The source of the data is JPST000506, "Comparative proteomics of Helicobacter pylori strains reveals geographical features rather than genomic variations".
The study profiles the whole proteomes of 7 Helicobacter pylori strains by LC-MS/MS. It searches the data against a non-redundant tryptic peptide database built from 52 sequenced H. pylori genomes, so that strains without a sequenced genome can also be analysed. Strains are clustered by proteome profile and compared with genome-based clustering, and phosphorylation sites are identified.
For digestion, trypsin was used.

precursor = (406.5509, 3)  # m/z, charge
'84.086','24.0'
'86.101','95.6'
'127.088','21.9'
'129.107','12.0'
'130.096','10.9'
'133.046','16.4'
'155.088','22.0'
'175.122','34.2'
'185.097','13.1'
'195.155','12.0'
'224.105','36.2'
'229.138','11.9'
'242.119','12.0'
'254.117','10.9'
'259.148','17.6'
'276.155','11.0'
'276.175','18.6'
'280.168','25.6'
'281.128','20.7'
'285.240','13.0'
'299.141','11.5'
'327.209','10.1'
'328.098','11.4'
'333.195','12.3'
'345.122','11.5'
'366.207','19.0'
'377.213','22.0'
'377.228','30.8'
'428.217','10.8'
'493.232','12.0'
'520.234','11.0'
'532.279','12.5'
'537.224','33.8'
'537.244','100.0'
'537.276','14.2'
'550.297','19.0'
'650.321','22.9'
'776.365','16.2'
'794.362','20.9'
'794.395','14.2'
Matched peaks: 175.122 is y1 +R | 377.213 is y3 +TT | 537.244 is y4 +C(cam) | 650.321 is y5 +I | 794.395 is y7 +GS | 327.209 is b4 | 776.365 is y7-H2O | 550.297 is b7-H2O
Best match: VGIGPGSIC(cam)TTR
Conf.: firm
Lower-ranked matches: none found
Modified residues: carbamidomethylation on C9 | Calculated mass: 1216.6234 Da | Protein: Inosine-5'-monophosphate dehydrogenase (guaB, P56088) | Residues: 292-303 | Measured neutral mass: 1216.631 Da | Stretches of unproven order: V1-G4, G6-S7